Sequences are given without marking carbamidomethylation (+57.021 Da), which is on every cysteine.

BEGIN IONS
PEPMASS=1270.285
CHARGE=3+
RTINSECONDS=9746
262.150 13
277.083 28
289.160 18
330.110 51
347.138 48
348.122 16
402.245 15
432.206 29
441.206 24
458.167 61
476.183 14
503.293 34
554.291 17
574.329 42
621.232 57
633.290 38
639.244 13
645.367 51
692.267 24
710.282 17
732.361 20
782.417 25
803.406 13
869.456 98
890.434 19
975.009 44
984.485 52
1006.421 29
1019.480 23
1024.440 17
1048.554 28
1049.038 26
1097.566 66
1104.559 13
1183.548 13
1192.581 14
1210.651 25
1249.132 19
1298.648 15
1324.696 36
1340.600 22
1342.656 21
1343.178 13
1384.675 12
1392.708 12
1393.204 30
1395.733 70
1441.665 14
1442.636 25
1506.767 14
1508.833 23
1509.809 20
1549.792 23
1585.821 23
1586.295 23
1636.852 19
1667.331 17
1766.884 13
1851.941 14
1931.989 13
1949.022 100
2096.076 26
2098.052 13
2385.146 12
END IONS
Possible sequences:
- EM(ox)AQYASNITSVLCQFPSQQIANILDSHAATLNR isolated at M+1 - 0.70
Measured neutral mass: 3807.833 Da (M+1 peak)
Ions assigned: 289.160 y2 | 402.245 y3 | 503.293 y4 | 574.329 y5 | 645.367 y6 | 782.417 y7 | 869.456 y8 | 984.485 y9 | 1097.566 y10 | 1210.651 y11 | 1324.696 y12 | 1395.733 y13 | 1508.833 y14 | 1636.852 y15 | 1851.941 y17 | 1949.022 y18 | 975.009 y18²⁺ | 2096.076 y19 | 1048.554 y19²⁺ | 1192.581 y21²⁺ | 1249.132 y22²⁺ | 1298.648 y23²⁺ | 1392.708 y25²⁺ | 1549.792 y28²⁺ | 277.083 b2 | 348.122 b3 | 476.183 b4 | 639.244 b5 | 710.282 b6 | 1024.440 b9 | 1931.989 y18-NH3 | 330.110 b3-H2O | 458.167 b4-H2O | 621.232 b5-H2O | 692.267 b6-H2O | 1006.421 b9-H2O | 347.138 int(M(ox)AQ) | 441.206 int(PSQQ) | 554.291 int(PSQQI) | 1393.204 y25²⁺ isotope

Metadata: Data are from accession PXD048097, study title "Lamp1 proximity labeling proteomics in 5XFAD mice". Sampled organism(s): Mus musculus. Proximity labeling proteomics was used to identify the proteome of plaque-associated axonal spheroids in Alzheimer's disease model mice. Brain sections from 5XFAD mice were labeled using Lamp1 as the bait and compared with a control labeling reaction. The sample: treatment: proximity labeling with Lamp1 bait. Digestion protease: trypsin. Fragmentation: HCD; instrument: Q Exactive.